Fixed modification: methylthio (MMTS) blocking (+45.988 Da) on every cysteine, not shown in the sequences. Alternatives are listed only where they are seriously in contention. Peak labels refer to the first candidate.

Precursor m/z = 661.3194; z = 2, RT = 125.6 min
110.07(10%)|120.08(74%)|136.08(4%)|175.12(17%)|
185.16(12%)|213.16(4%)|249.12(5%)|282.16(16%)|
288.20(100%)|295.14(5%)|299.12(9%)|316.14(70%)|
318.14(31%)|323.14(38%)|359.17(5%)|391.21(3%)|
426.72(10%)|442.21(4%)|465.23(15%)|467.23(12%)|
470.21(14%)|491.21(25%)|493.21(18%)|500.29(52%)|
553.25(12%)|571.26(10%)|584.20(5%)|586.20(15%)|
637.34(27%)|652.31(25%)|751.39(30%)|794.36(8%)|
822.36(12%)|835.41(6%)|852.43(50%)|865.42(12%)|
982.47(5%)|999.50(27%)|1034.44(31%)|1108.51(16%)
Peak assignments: 110.07 immonium H | 120.08 immonium F | 175.12 y1+ | 249.12 int(FT) | 288.20 y2+ | 295.14 a2+ | 323.14 b2+ | 426.72 y7++ | 442.21 a3+ | 470.21 b3+ | 500.29 y4+ | 553.25 b4-H2O+ | 571.26 b4+ | 637.34 y5+ | 652.31 precursor-H2O++ | 751.39 y6+ | 794.36 a6+ | 822.36 b6+ | 835.41 y7-NH3+ | 852.43 y7+ | 982.47 y8-NH3+ | 999.50 y8+ | 1034.44 b8+
Candidates, best first:
1) [+27.9949]-FFFTNHPDLR - 0.85
Modifications: formylation on the N-terminus
Molecular formula: C63H84N16O16
Mass error: -0.7 ppm
Explained intensity: 68%
Organism: Heligmosomoides polygyrus

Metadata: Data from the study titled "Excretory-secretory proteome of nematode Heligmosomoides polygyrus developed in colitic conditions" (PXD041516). The sample was sourced from Heligmosomoides polygyrus bakeri. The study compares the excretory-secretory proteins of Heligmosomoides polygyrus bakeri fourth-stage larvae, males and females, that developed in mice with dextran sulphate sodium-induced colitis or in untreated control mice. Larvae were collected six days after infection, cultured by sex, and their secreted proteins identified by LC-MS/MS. Proteolysis: trypsin. Mass spectrometer used: LTQ Orbitrap Elite.